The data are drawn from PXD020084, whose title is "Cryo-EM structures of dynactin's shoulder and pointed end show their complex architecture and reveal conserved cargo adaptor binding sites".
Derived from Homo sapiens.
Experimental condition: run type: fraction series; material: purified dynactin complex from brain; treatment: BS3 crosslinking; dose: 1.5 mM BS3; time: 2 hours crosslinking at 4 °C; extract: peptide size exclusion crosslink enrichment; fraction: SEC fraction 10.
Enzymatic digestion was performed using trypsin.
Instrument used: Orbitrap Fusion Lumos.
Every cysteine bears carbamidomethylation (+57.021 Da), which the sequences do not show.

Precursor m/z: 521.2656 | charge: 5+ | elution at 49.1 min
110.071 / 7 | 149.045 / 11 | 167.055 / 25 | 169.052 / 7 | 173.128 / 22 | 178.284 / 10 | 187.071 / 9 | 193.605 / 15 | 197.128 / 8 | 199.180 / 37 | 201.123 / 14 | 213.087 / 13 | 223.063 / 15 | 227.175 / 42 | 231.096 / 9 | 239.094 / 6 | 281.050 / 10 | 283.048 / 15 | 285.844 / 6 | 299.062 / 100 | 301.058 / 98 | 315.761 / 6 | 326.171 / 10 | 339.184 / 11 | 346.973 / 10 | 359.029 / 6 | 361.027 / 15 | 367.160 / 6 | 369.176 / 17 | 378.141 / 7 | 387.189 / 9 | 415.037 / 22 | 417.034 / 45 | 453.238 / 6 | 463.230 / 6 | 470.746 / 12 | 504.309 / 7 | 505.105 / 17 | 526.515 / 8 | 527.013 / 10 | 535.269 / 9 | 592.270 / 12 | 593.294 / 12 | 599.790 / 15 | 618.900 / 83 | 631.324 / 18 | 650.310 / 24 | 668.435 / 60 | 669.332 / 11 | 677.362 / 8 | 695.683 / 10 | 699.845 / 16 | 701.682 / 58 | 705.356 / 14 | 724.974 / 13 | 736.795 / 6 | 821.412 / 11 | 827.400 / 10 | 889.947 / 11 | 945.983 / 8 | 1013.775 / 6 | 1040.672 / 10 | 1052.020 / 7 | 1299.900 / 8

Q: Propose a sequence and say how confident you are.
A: ADLSIPDLHEIVTEELEERHEK [99%]

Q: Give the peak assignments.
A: 827.400 -> y6, 470.746 -> y7++, 535.269 -> y8++, 599.790 -> y9++, 650.310 -> y10++, 699.845 -> y11++, 593.294 -> y14+++, 945.983 -> y15++, 669.332 -> y16+++, 1052.020 -> y17++, 701.682 -> y17+++, 187.071 -> b2, 387.189 -> b4, 369.176 -> b4-H2O, 110.071 -> immonium H